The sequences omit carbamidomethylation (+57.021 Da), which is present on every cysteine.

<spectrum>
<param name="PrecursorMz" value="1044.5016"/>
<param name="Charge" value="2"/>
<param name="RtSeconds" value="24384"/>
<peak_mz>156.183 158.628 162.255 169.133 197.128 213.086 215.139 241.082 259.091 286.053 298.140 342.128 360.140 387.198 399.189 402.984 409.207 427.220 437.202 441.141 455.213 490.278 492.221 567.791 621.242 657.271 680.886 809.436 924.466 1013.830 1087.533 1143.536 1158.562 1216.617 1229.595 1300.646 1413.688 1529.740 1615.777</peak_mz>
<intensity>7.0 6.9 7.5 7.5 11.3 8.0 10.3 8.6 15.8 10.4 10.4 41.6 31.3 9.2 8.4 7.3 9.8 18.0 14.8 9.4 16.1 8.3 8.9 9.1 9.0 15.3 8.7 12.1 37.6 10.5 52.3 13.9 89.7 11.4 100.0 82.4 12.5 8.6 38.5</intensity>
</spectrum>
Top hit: EETLSDLAAAYDAFTELTK (0.99)
PTMs: none
Error: -2.9 ppm
Explained intensity: 72%
Fragment assignments:
internal TL-H2O: 197.13
internal TL: 215.14
b2-H2O: 241.08
b2: 259.09
b3-H2O: 342.13
b3: 360.14
b4-H2O: 455.21
y4: 490.28
b6-H2O: 657.27
y7: 809.44
y8: 924.47
y9: 1087.53
y10: 1158.56
y11: 1229.60
y12: 1300.65
y15: 1615.78

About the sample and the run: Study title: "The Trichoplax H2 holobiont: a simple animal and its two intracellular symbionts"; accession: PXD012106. The sample was sourced from Trichoplax sp. H2. Recorded for this sample: material: whole animals. Proteins were proteolysed with trypsin. Spectra were recorded on Q Exactive using HCD fragmentation.